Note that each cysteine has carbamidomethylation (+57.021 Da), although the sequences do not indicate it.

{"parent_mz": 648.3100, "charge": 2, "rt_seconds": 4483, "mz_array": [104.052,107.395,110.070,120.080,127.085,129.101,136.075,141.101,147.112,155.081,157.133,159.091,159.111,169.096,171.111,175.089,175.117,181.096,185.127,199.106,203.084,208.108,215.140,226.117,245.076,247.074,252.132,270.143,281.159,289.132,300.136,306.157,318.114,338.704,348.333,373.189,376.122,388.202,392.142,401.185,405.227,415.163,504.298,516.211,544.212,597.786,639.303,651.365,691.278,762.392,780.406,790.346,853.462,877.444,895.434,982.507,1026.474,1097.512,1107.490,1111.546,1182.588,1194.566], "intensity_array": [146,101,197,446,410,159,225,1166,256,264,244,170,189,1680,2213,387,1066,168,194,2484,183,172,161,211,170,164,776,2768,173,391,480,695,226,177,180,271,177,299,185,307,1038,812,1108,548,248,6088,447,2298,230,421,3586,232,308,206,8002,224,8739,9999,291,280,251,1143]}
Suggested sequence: TPAMDEFVVMR, firm
Elemental formula: C56H90N14O17S2 | Mass error: +0.4 ppm | Intensity explained: 91% | Backbone bonds with an ion: 10 of 10 | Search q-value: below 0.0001 | From protein: Rhoptry kinase family protein ROP11 (Incomplete catalytic triad) (ROP11, S8G6C2) | Species: Toxoplasma gondii | Observed mass: 1294.605 Da | Order not shown by the fragments: none
What each peak is: Imm-M at 104.052, Imm-F at 120.080, internal PA-CO at 141.101, internal PA at 169.096, a2 at 171.111, internal AM-CO at 175.089, y1 at 175.117, b2-H2O at 181.096, b2 at 199.106, internal AM at 203.084, internal DE at 245.076, internal MD at 247.074, b3-H2O at 252.132, b3 at 270.143, y2-NH3 at 289.132, internal PAM at 300.136, y2 at 306.157, internal AMD at 318.114, a4 at 373.189, y3-NH3 at 388.202, internal DEF at 392.142, b4 at 401.185, y3 at 405.227, internal PAMD at 415.163, y4 at 504.298, b5 at 516.211, y10++ at 597.786, precursor-H2O++ at 639.303, y5 at 651.365, internal PAMDEF at 691.278, y6-H2O at 762.392, y6 at 780.406, y7 at 895.434, y8 at 1026.474, y9 at 1097.512, y10 at 1194.566

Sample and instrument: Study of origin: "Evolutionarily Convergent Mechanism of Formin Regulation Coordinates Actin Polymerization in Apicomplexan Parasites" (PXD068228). The analysed material came from Toxoplasma gondii ME49. The sample: strain: ME49; extract: in-gel tryptic digest. Digestion was done with trypsin. Instrument = Orbitrap Eclipse.